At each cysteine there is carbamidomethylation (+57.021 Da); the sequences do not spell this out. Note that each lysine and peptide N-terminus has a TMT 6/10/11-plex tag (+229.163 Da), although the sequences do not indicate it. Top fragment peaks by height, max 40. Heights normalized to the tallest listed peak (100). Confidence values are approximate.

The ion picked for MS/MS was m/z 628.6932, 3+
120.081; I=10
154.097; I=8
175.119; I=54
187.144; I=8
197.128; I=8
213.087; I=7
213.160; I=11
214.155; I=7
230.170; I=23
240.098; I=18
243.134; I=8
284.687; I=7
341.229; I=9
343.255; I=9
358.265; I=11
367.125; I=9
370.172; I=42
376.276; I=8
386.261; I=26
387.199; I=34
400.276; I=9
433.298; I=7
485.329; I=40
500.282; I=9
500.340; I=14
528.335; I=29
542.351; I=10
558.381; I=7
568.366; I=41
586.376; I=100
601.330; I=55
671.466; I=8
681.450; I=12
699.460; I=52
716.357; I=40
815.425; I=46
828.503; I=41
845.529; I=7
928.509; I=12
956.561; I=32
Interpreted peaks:
m/z 175.119: y1
m/z 387.199: y3
m/z 500.282: y4
m/z 601.330: y5
m/z 716.357: y6
m/z 815.425: y7
m/z 928.509: y8
m/z 386.261: b2
m/z 485.329: b3
m/z 586.376: b4
m/z 699.460: b5
m/z 828.503: b6
m/z 956.561: b7
m/z 370.172: y3-NH3
m/z 568.366: b4-H2O
m/z 681.450: b5-H2O
m/z 358.265: a2
m/z 558.381: a4
m/z 671.466: a5
m/z 213.087: internal PD
m/z 213.160: internal IV
m/z 243.134: internal IE
m/z 230.170: tag ion
Candidates:
1. GVVTIEQIVDTLPDR (confidence 0.99)
Modified residues: only the fixed ones
Molecular formula: C80[13C]4H143N20[15N]O27
Calculated monoisotopic mass: 1883.0567 Da
Mass error: +0.6 ppm
Share of listed intensity explained: 80%
Backbone bonds with an ion: 12 of 14
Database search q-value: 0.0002
Neutral mass: 1883.058 Da
Residues the ladder does not order: G1-V2, P13-D14

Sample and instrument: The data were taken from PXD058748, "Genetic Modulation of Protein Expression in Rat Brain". Source organism: Rattus norvegicus. Experimental condition: material: whole brain. Protease: trypsin. Fragmentation was carried out by HCD, with Orbitrap Fusion as the instrument.